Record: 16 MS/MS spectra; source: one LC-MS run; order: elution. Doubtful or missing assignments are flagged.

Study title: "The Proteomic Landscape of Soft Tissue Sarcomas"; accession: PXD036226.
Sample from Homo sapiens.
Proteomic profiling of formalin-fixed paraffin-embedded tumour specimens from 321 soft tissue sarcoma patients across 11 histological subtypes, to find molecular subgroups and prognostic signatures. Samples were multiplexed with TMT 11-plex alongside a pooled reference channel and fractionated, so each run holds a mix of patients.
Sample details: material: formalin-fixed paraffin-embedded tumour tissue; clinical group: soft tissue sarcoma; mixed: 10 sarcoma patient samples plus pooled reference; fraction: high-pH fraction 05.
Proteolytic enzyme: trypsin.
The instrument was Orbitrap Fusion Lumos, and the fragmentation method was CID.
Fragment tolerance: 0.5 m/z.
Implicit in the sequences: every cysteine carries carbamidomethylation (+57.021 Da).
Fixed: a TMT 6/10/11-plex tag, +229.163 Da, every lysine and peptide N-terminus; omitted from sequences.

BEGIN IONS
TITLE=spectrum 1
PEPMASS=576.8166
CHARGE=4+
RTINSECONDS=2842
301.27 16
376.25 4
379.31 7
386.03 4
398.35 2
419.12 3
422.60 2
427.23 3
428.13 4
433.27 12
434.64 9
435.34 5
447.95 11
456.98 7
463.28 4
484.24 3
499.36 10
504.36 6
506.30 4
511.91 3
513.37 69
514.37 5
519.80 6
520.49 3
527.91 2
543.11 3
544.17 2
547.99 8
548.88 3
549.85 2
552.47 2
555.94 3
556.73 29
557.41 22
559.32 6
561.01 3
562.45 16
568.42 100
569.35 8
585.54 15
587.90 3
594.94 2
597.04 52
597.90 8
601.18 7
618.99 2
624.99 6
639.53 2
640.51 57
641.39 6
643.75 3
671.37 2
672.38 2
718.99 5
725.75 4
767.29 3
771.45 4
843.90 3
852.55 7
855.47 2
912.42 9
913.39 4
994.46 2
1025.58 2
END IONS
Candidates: {"TGP(+15.99)P(+15.99)GPSGISGPP(+15.99)GPP(+15.99)GPAGK": "60%", "TGPP(+15.99)GP(+15.99)SGISGPP(+15.99)GPP(+15.99)GPAGK": "10%"}
The doubt is over which residue is modified.
Ion assignments (first sequence): {"y10++": 568.42, "b9++": 513.37, "y12++": 640.51, "y11++": 597.04, "b10++": 556.73, "y4++": 301.27, "b11++": 585.54, "y2": 433.27, "b8": 912.42, "y7++": 434.64, "y3": 504.36, "y6": 771.45, "b8 isotope": 913.39, "y1": 376.25, "b5": 671.37, "b9": 1025.58, "b7": 855.47}

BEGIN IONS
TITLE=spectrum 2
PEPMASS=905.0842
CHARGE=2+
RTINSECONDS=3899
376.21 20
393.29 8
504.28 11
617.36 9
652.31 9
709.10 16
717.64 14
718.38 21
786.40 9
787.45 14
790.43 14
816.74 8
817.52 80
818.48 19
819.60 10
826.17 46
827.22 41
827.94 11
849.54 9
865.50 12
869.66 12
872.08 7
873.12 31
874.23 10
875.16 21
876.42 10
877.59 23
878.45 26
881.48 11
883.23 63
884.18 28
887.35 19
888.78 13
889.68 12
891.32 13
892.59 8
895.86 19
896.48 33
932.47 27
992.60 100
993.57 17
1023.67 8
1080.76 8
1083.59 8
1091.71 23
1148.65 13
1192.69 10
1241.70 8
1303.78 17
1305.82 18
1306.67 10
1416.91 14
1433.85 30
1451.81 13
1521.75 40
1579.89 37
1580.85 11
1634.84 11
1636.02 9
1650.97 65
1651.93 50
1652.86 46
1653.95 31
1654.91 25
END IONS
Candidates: no peptide assigned

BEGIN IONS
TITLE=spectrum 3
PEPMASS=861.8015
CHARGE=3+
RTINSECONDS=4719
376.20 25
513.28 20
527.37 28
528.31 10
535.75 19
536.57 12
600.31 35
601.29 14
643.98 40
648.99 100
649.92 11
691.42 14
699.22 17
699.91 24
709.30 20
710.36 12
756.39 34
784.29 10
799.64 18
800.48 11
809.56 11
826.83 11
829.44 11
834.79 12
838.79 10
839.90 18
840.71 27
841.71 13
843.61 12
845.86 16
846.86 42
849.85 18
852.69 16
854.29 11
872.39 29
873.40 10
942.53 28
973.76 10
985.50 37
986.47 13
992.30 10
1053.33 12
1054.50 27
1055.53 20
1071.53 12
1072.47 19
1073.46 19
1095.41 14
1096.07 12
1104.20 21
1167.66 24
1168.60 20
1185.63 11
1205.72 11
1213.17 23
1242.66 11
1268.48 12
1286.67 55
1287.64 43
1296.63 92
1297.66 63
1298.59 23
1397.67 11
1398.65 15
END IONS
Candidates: {"YAASSYLSLTPEQ(+0.98)WKSHR": "55%", "YAASSYLSLTPEQWKSHR with an M+1 precursor": "40%"}
Deamidation and a 13C precursor both add about 1 Da.
Ion assignments (first sequence): {"y8": 1297.66, "b10": 1286.67, "b10 isotope": 1287.64, "b10++": 643.98, "b7": 985.50, "y4 or y10++": 756.39, "b6": 872.39, "y5": 942.53, "b8-H2O or y6-NH3": 1054.50, "y9++": 699.91, "y8 isotope": 1298.59, "b5": 709.30, "b8": 1072.47, "y9": 1398.65, "b7 isotope": 986.47, "y6": 1071.53, "y17++": 1096.07, "b9": 1185.63, "b6 isotope": 873.40}

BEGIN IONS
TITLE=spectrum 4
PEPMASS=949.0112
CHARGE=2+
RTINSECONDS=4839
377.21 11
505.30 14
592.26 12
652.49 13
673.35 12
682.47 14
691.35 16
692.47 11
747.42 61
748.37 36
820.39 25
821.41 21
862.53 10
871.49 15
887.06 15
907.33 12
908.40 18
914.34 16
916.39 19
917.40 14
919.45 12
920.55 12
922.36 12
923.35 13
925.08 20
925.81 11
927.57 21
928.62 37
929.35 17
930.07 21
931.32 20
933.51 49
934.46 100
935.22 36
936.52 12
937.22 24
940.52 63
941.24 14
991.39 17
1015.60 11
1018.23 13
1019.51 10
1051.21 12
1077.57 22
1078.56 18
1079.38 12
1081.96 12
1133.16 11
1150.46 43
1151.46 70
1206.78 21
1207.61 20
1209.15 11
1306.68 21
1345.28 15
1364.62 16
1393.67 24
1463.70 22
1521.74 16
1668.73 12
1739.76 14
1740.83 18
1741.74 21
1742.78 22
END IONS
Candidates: {"FQSVESGAN(+0.98)NVVFIR": "99%"}
Species: Homo sapiens
Residues the ladder does not order: N10-R15
Ion assignments: {"y6": 747.42, "y8": 933.51, "b9": 1150.46, "y6 isotope": 748.37, "b5": 820.39, "y10": 1077.57, "y10 isotope": 1078.56, "b4": 691.35, "b2": 505.30, "b3": 592.26, "a7": 936.52, "b6": 907.33, "b4-H2O": 673.35, "b1": 377.21, "y7": 862.53}

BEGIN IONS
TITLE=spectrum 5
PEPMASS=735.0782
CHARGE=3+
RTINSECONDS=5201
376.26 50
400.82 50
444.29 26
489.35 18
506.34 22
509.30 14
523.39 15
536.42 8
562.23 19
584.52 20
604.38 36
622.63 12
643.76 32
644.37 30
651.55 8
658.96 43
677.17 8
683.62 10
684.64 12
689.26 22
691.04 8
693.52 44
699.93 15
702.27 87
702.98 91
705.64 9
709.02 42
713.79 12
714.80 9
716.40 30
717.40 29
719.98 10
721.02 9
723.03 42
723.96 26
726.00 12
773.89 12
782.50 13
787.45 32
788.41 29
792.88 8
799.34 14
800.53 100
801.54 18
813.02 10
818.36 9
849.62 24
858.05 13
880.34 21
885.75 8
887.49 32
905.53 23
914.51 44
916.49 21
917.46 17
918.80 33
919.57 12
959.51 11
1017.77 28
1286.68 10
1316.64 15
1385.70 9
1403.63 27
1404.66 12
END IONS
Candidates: {"LYPIAN(+0.98)GNN(+0.98)QSPVDIK": "35%", "LYPIAN(+0.98)GN(+0.98)NQSPVDIK": "35%", "LYPIAN(+0.98)GNNQ(+0.98)SPVDIK": "20%"}
The doubt is over which residue is modified.
Species: Homo sapiens
Ion assignments (first sequence): {"y5 or b13++": 800.53, "b11++": 702.27, "y1": 376.26, "y5++": 400.82, "b15++": 914.51, "b11-H2O++": 693.52, "b10++": 658.96, "y11++": 709.02, "y3": 604.38, "y6": 887.49, "b5": 787.45, "b4": 716.40, "b11": 1403.63, "y6++": 444.29, "y14++": 849.62, "b15-H2O++": 905.53, "b2": 506.34, "y2": 489.35, "b10": 1316.64, "y11-H2O++": 699.93, "b14++": 858.05, "y5-H2O": 782.50, "b11 isotope": 1404.66, "b7": 959.51, "y10++": 651.55}

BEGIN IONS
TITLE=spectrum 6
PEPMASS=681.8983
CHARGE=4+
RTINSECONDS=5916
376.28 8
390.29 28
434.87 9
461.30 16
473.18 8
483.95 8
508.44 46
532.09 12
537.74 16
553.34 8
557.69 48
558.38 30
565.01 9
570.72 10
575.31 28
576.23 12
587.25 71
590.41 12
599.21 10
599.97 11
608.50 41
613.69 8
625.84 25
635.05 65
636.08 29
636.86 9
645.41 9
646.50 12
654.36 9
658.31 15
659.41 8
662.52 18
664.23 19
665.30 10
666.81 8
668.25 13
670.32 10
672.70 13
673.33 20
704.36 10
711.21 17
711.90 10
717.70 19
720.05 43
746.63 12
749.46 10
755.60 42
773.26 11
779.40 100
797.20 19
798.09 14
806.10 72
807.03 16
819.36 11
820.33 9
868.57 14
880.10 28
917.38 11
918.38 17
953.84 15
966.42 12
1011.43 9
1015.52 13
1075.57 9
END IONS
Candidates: no reliable match

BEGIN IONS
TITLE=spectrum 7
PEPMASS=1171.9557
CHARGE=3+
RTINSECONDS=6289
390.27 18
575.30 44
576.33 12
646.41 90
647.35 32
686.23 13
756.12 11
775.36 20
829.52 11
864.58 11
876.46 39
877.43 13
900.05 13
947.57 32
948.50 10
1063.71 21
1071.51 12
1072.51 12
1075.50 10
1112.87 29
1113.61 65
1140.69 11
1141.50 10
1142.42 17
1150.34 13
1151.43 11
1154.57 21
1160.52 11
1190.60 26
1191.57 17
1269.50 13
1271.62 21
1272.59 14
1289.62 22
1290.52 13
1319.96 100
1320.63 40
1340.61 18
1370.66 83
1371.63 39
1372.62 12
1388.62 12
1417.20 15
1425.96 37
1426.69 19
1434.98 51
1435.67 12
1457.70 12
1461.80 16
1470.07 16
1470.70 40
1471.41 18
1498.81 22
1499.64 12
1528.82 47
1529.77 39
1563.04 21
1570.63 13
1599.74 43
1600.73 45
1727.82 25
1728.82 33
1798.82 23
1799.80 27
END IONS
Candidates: unassigned

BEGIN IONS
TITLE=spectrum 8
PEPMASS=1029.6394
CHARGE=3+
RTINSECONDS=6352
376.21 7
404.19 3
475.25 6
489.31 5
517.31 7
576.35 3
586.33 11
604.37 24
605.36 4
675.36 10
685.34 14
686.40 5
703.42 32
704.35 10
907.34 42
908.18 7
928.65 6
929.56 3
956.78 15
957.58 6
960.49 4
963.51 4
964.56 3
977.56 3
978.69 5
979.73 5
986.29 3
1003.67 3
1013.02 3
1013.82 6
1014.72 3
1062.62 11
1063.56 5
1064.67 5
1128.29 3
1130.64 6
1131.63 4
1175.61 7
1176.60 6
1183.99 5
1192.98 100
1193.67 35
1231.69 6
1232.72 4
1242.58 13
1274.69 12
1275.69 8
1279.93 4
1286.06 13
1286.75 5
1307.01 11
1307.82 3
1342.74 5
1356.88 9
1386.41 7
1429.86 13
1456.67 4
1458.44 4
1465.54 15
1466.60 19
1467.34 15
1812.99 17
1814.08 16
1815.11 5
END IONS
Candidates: no peptide assigned

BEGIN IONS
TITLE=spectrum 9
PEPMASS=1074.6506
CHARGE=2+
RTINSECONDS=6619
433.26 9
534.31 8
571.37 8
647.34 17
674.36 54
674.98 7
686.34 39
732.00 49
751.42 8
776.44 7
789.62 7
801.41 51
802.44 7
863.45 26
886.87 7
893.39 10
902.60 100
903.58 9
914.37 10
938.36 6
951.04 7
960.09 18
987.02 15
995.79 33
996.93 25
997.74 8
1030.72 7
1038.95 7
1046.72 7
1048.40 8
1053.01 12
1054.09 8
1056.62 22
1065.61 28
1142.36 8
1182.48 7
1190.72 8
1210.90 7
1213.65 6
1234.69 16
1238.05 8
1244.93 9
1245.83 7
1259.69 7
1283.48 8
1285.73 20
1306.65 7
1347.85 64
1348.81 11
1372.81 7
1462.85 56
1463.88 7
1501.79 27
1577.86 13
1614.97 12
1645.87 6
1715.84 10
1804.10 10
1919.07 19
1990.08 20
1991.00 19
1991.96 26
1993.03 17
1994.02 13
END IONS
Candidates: unknown

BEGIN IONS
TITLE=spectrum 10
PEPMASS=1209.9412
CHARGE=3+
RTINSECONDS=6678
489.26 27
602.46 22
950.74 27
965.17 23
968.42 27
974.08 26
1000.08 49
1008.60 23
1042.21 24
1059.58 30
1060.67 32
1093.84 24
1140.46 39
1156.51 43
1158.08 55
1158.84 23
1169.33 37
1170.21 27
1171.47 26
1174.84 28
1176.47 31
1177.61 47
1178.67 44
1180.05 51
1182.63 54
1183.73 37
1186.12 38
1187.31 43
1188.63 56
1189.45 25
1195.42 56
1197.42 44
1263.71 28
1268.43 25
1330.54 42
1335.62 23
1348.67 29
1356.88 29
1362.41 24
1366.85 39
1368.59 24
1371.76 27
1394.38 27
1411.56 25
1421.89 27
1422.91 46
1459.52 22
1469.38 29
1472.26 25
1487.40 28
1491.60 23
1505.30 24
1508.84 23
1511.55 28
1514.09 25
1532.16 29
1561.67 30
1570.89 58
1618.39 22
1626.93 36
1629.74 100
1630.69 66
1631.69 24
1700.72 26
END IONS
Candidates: {"N(+0.98)SVDELNN(+0.98)NVEAVSQTSSSSFQYMYLLK": "15%", "N(+0.98)SVDELN(+0.98)NNVEAVSQTSSSSFQYMYLLK": "15%", "N(+0.98)SVDELNNN(+0.98)VEAVSQTSSSSFQYMYLLK": "15%", "NSVDELN(+0.98)NN(+0.98)VEAVSQTSSSSFQYMYLLK": "15%"}
The doubt is over which residue is modified.
Ion assignments (first sequence): {"b13": 1629.74, "b13 isotope": 1630.69, "y15++": 1000.08, "b10": 1330.54, "b23++": 1366.85, "b27++": 1626.93, "b18++": 1060.67, "y6": 1059.58, "y2": 489.26, "y9": 1421.89, "b25++": 1514.09, "y24++ or y10-NH3": 1491.60, "y10": 1508.84, "y3": 602.46, "b11": 1459.52}

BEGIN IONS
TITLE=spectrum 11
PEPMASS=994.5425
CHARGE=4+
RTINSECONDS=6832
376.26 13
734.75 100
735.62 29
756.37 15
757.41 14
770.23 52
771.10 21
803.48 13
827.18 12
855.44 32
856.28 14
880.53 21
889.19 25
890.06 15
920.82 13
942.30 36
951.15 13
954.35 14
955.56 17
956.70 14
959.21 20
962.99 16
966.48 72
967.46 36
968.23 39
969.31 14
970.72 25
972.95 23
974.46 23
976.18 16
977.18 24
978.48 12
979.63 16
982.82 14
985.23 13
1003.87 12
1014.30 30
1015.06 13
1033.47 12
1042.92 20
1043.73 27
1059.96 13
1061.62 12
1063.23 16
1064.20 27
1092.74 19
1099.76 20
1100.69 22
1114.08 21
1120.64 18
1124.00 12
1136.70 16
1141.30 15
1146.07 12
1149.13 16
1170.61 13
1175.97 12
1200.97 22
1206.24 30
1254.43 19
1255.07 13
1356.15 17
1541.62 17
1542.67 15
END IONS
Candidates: {"DVFDFIPGSDQLNVISCQGLAPSQ(+0.98)GRPGLSLVK with an M+1 precursor": "90%"}
Species: Homo sapiens
Residues the ladder does not order: D1-I6, P7-G8, S9-L12, S16-Q18, L20-A21, P22-R26, P27-V32
Ion assignments: {"y12++": 734.75, "b6": 966.48, "b6 isotope": 967.46, "y7": 942.30, "y15++": 855.44, "y21++": 1206.24, "y19++": 1099.76, "y18++": 1042.92, "b8": 1120.64, "y20++": 1149.13, "y1": 376.26, "y27+++": 1003.87, "y14++": 827.18}

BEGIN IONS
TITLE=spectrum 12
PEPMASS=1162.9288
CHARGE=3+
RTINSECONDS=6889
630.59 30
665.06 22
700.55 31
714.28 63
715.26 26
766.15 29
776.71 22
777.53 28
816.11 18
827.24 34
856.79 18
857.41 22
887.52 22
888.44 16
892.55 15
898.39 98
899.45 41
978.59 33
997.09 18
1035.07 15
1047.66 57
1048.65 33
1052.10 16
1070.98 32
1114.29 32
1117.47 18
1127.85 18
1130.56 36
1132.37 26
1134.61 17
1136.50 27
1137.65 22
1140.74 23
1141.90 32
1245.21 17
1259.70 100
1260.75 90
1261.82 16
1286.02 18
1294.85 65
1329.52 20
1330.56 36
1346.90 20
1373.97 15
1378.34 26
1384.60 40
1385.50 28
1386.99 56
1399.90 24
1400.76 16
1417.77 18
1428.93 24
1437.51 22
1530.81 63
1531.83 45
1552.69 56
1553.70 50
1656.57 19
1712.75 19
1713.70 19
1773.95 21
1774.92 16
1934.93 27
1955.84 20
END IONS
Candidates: {"LYQSNLVLVSAIN(+0.98)GACPAGGCLVALTCDYR with an M+1 precursor": "90%"}
Species: Homo sapiens
Residues the ladder does not order: L1-V7, L8-V9, N13-G14, P17-A18, G19-L22, C27-Y29
Ion assignments: {"b9": 1259.70, "y7": 898.39, "b9 isotope": 1260.75, "b23++": 1294.85, "y5": 714.28, "b12": 1530.81, "b7": 1047.66, "b25++": 1386.99, "y14": 1552.69, "y14 isotope": 1553.70, "b12 isotope": 1531.83, "y7 isotope": 899.45, "y12": 1384.60, "b24++": 1330.56, "y6": 827.24, "y18++": 978.59, "b7 isotope": 1048.65, "y21++": 1114.29, "y20++ or b19-H2O++": 1070.98, "b12++": 766.15, "y12 isotope": 1385.50, "y5 isotope": 715.26, "b15++": 887.52, "b26++": 1437.51, "b15": 1773.95, "b10": 1346.90, "y18": 1955.84, "y15": 1712.75, "y15 isotope": 1713.70, "b29++": 1656.57, "y15++": 856.79, "b11": 1417.77, "b22++": 1245.21, "b15 isotope": 1774.92, "y16++": 892.55, "y19++": 1035.07}

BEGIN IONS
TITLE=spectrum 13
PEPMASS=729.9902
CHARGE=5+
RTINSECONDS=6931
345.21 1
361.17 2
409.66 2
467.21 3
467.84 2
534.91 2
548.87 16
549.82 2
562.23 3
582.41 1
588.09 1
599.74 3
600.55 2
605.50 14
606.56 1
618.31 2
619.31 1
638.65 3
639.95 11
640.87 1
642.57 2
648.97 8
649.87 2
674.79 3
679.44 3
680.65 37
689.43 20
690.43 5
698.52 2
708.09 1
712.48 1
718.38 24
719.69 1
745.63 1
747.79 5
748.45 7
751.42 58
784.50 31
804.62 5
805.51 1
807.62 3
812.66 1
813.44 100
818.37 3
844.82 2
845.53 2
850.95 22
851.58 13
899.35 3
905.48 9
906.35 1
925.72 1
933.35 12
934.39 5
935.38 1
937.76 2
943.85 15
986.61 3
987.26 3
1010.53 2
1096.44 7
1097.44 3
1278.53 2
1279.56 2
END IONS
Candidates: {"MPCAEDYLSVVLNQLCVLHE(+14.02)KTPVSDR": "55%", "MPCAEDYLSVVLNQLCVLHEKTPVSD(+14.02)R": "25%"}
The doubt is over which residue is modified.
Species: Homo sapiens
Ion assignments (first sequence): {"y19+++": 813.44, "y17+++": 751.42, "y15+++": 680.65, "y18+++": 784.50, "y16+++": 718.38, "y20+++": 850.95, "b4": 689.43, "b7++": 548.87, "y22+++": 943.85, "b8++": 605.50, "b6": 933.35, "y21+++ or a6": 905.48, "b7": 1096.44, "b6 isotope": 934.39, "b4 isotope": 690.43, "b7 isotope": 1097.44, "b5": 818.37, "b3": 618.31, "b9-H2O": 1278.53, "y14+++": 642.57, "b1": 361.17, "b9-H2O isotope": 1279.56, "b3 isotope": 619.31}

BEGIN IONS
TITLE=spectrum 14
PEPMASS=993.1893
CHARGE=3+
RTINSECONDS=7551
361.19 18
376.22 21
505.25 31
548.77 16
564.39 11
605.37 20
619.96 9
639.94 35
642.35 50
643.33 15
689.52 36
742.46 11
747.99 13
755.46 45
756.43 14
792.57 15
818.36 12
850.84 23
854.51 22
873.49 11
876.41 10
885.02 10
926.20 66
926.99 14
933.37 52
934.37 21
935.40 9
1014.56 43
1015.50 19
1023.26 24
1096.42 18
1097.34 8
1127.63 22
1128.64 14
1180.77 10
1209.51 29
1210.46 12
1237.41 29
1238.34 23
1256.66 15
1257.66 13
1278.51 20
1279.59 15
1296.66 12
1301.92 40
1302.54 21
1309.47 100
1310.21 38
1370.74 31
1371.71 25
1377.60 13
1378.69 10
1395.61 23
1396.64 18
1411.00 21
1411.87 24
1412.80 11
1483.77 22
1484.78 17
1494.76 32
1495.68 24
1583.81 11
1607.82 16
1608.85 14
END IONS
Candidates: {"MPCAEDYLSVVLNQ(+0.98)LCVLHEK": "85%", "MPCAEDYLSVVLN(+0.98)QLCVLHEK": "10%"}
The doubt is over which residue is modified.
Species: Homo sapiens
Residues the ladder does not order: P2-C3, A4-E5
Ion assignments (first sequence): {"y20++": 1309.47, "b14++": 926.20, "b6": 933.37, "y3": 642.35, "y4": 755.46, "y6": 1014.56, "b20++": 1301.92, "b10-H2O++": 689.52, "b11": 1494.76, "y2": 505.25, "y9": 1370.74, "b19++": 1237.41, "b8": 1209.51, "y9 isotope": 1371.71, "y15++": 1023.26, "b11 isotope": 1495.68, "b10": 1395.61, "y7": 1127.63, "y5": 854.51, "y10": 1483.77, "y1": 376.22, "b6 isotope": 934.37, "b8++": 605.37, "b9-H2O": 1278.51, "y6 isotope": 1015.50, "b7": 1096.42, "b1": 361.19, "b10 isotope": 1396.64, "y10 isotope": 1484.78, "b12": 1607.82, "b9-H2O isotope": 1279.59, "y3 isotope": 643.33, "y8": 1256.66, "b12 isotope": 1608.85, "y7 isotope": 1128.64, "y4 isotope": 756.43, "y8 isotope": 1257.66, "b11++": 747.99, "b10-H2O": 1377.60, "b5": 818.36, "b9": 1296.66, "b8 isotope": 1210.46, "y7++": 564.39, "y10++": 742.46, "b10-H2O isotope": 1378.69, "y18++": 1180.77, "y13++": 885.02, "b7 isotope": 1097.34}

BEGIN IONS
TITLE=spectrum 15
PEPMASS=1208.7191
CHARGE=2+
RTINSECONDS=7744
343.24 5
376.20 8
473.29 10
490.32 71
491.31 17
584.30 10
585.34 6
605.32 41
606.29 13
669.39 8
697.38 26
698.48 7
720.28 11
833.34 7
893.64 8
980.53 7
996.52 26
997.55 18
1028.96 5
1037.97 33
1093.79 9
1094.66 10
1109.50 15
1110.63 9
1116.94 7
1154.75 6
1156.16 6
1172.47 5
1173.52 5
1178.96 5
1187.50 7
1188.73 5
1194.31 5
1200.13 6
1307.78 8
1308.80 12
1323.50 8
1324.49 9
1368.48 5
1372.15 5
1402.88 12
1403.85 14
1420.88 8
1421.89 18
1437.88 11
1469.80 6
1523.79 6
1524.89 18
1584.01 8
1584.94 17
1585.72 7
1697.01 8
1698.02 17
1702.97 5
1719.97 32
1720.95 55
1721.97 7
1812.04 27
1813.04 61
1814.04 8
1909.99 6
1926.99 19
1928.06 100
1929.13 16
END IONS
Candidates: {"LPSGLPVSLLTLYLDN(+0.98)NK": "95%"}
Species: Homo sapiens
Residues the ladder does not order: P2-G4, P6-V7, L10-T11
Ion assignments: {"y2": 490.32, "y3": 605.32, "y17++": 1037.97, "y13": 1719.97, "b15": 1812.04, "b5": 697.38, "y6": 996.52, "b16": 1926.99, "y6 isotope": 997.55, "y2 isotope": 491.31, "y7": 1109.50, "b12-NH3": 1403.85, "y3 isotope": 606.29, "b12-H2O": 1402.88, "y4": 720.28, "y2-NH3": 473.29, "b4": 584.30, "b9": 1093.79, "y7 isotope": 1110.63, "a5": 669.39, "b14": 1697.01, "b13": 1584.01, "b7": 893.64, "b11": 1307.78, "y1": 376.20, "b12": 1420.88, "y5": 833.34, "b8": 980.53, "b5 isotope": 698.48, "y11": 1523.79, "b16-NH3": 1909.99, "y13-NH3": 1702.97, "b1": 343.24}

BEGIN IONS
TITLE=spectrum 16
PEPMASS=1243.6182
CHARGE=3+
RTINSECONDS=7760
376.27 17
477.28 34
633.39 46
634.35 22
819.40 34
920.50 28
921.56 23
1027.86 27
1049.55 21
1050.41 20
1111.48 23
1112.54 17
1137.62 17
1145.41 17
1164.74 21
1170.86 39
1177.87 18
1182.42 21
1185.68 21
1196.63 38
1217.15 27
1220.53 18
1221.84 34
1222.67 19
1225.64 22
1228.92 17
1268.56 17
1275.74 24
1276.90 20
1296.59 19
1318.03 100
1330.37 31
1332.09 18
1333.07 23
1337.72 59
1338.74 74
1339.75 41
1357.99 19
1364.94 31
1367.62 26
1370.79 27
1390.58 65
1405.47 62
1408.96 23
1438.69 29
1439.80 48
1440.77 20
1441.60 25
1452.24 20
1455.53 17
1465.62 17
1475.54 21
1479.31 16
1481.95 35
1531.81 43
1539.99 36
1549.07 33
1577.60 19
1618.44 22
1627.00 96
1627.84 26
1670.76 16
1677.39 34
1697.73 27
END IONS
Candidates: {"SGTIFDN(+0.98)FLITNDEAYAEEFGNETWGVTK with an M+1 precursor": "30%", "SGTIFDN(+0.98)FLITN(+0.98)DEAYAEEFGNETWGVTK": "30%", "SGTIFDN(+0.98)FLITNDEAYAEEFGN(+0.98)ETWGVTK": "10%", "SGTIFDNFLITNDEAYAEEFGN(+0.98)ETWGVTK with an M+1 precursor": "10%"}
Species: Homo sapiens
Ion assignments (first sequence): {"b10": 1338.74, "y23++ or b11": 1439.80, "y4": 633.39, "b10 isotope": 1339.75, "y2": 477.28, "y5": 819.40, "y6": 920.50, "y28-NH3++ or y28-H2O++": 1697.73, "y10": 1367.62, "y4 isotope": 634.35, "b9": 1225.64, "y26-H2O++": 1618.44, "y7": 1049.55, "y9": 1220.53, "y18++": 1145.41, "y1": 376.27, "b24++": 1455.53}